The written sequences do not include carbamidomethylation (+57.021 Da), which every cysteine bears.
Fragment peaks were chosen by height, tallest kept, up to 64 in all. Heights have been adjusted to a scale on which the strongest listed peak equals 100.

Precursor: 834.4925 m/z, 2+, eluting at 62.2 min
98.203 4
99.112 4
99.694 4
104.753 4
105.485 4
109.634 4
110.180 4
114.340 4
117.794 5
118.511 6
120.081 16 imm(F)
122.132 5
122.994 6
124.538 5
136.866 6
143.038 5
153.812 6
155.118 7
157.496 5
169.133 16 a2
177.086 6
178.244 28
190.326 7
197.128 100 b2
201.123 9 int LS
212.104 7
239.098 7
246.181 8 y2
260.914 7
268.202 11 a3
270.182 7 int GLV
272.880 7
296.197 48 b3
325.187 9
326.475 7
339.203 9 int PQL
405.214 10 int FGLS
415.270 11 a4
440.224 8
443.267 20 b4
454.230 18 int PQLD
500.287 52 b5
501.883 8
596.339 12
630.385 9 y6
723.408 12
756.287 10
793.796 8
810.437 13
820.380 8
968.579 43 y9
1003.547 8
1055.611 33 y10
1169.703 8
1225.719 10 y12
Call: (+26)-IGVFGLSPQLDGLVVK - toss-up, 60%; alternatively (+26)-IGVFGLSPQIDGLVVK - long shot, 30%
The sequence fits with Ile and with Leu.
Measured neutral mass: 1666.970 Da

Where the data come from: The analysed material came from Prevotella intermedia ATCC 25611 = DSM 20706. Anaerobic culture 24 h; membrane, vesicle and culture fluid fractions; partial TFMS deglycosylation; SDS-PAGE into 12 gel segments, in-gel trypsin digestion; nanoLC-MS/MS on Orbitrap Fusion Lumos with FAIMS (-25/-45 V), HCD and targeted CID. Conditions of this sample: strain: ATCC 25611; medium: brain-heart infusion and tryptic soy broth with hemin, vitamin K and cysteine; time: 24 h growth. Digestion enzyme: trypsin. Spectra from Orbitrap Fusion Lumos.